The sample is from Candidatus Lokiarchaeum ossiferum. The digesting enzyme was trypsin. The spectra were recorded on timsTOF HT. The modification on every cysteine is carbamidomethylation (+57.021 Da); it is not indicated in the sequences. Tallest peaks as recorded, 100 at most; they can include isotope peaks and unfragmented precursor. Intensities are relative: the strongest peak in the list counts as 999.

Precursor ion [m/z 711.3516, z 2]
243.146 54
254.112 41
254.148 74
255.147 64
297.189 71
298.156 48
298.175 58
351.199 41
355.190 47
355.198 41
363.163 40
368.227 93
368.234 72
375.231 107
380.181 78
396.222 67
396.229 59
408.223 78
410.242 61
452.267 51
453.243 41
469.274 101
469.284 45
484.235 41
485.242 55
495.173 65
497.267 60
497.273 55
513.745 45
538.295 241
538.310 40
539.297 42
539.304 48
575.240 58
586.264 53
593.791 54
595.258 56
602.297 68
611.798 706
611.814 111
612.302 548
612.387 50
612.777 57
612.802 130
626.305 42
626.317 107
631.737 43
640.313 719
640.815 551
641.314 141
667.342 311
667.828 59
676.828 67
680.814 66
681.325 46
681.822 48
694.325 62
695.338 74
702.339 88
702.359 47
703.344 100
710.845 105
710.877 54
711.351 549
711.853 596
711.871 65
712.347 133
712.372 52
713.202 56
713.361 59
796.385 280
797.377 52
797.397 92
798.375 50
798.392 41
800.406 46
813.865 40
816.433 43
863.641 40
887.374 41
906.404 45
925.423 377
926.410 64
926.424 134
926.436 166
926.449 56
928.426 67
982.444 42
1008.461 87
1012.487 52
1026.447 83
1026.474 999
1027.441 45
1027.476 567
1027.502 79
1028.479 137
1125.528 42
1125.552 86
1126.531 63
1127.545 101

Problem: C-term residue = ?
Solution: R, that is, arginine.

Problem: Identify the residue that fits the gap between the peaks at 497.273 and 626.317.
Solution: A gap of 129.044 fits glutamate (E), residue mass 129.043.

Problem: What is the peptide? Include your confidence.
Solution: AAGPVTEEEYLSR [0.99]

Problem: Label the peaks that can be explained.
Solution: GPV internal (254.148), PVT internal (298.175), GPVT internal (355.198), a5 (368.227), y3 (375.231), b5 (396.222), a6 (469.274), b6 (497.273), y8^2 (513.745), y4 (538.295), y4+i (539.297), y10^2 (611.798), y10^2+i (612.302), y10^2+2i (612.802), b7 (626.317), y11^2 (640.313), y11^2+i (640.815), y11^2+2i (641.314), y5 (667.342), prec-H2O^2 (702.339), prec^2 (711.351), prec^2+i (711.853), y6 (796.385), y7 (925.423), y7+i (926.424), y8-H2O (1008.461), y8 (1026.474), y8+i (1027.476), y8+2i (1028.479), y9 (1125.552)

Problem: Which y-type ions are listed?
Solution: y3, y4, y5, y6, y7, y8, y9, y10 and y11.